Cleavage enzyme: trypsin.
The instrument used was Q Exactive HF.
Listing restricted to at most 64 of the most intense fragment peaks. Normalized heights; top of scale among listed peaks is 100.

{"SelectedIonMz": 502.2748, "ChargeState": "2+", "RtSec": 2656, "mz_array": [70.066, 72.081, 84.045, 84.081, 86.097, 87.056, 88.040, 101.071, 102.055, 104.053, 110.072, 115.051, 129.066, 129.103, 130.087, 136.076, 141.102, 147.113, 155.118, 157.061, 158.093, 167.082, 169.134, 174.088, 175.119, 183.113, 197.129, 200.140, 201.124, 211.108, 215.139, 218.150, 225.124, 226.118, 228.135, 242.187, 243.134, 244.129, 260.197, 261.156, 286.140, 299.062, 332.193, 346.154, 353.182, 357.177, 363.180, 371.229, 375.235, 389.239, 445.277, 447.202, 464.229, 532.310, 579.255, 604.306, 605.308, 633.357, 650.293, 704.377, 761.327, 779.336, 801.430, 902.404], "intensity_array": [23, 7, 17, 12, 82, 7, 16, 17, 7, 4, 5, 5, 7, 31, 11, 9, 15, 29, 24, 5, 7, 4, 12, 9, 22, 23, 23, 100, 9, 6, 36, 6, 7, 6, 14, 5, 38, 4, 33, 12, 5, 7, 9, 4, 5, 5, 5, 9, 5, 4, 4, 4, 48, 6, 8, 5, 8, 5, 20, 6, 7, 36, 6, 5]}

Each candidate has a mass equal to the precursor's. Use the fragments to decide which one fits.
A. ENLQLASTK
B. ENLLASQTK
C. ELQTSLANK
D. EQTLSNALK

C. The b and y ions that match come to 2 for A, 2 for B, 7 for C and 4 for D.

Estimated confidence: 99%
Fragment assignments: 86.10: immonium L/I | 243.13: b2 | 215.14: a2 | 129.10: y1-H2O | 147.11: y1 | 101.07: immonium Q | 84.05: immonium E-H2O | 261.16: y2 | 84.08: immonium K-NH3 | 130.09: y1-NH3 | 332.19: y3 | 87.06: immonium N | 225.12: b2-H2O | 102.06: a1 | 532.31: y5 | 633.36: y6 | 353.18: b3-H2O | 244.13: y2-NH3 | 445.28: y4